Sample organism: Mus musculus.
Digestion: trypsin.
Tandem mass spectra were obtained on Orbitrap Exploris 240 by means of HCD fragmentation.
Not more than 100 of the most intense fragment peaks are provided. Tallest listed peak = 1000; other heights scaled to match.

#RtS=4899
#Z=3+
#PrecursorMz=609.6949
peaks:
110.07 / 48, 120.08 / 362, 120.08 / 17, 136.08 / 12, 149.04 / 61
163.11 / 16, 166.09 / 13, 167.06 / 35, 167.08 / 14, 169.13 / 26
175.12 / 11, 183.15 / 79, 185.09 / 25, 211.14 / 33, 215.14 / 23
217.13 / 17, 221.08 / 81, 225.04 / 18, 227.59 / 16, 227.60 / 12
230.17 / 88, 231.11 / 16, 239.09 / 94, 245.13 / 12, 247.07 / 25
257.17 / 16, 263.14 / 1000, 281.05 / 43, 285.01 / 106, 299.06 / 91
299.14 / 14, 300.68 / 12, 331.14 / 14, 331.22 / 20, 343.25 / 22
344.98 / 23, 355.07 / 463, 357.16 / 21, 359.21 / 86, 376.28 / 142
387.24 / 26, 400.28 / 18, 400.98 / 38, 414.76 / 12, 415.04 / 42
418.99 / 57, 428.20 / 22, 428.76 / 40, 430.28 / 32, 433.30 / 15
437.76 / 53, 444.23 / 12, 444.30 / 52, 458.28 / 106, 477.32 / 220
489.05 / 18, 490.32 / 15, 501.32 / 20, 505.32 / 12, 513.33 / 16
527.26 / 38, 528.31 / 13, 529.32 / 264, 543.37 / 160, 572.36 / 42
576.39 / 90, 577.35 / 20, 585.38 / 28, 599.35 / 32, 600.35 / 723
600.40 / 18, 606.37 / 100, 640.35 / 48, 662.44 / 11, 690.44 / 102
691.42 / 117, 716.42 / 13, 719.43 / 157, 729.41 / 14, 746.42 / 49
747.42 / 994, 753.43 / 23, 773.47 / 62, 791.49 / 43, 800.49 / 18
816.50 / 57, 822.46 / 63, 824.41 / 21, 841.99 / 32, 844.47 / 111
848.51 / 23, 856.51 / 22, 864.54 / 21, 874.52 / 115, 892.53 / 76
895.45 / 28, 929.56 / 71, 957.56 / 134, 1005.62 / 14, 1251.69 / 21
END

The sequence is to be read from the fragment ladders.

With a charge of 3+, the precursor at m/z 609.6949 amounts to 1826.063 Da as a neutral molecule.

y ions: C-terminus first, starting mass water plus a proton (19.018):
y1 376.28: +357.26 = K(+229.16)
y2 477.32: +101.04 = T
y3 576.39: +99.07 = V
y4 691.42: +115.03 = D
y5 822.46: +131.04 = M
From the final y ion to the whole peptide (MH+): 1004.61 = a stretch of undetermined residues

b ladder, read from the N-terminal end, beginning with a proton (1.007):
b1 343.25: +342.24 = L/I with the terminal +229.16
b2 444.30: +101.05 = T
b3 543.37: +99.07 = V
b4 690.44: +147.07 = F
b5 791.49: +101.05 = T
b6 892.53: +101.04 = T
b7 1005.62: +113.09 = L/I
b9 1251.69: +246.07 = perhaps D + M (order unknown)
Final b -> MH+ less water: 557.37 = a stretch of undetermined residues

The sequence assigned to this spectrum is (+229.16)-LTVFTTLMDVTK(+229.16), and its computed mass is 1826.063 Da. Telling L from I takes more than these masses.

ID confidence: secure, 99%
Peak identities: 120.08: imm(F), 230.17: intact tag, 343.25: b1, 376.28: y1, 444.30: b2, 477.32: y2, 543.37: b3, 576.39: y3, 662.44: a4, 690.44: b4, 691.42: y4, 773.47: b5-H2O, 791.49: b5, 822.46: y5, 864.54: a6, 874.52: b6-H2O, 892.53: b6, 1005.62: b7, 1251.69: b9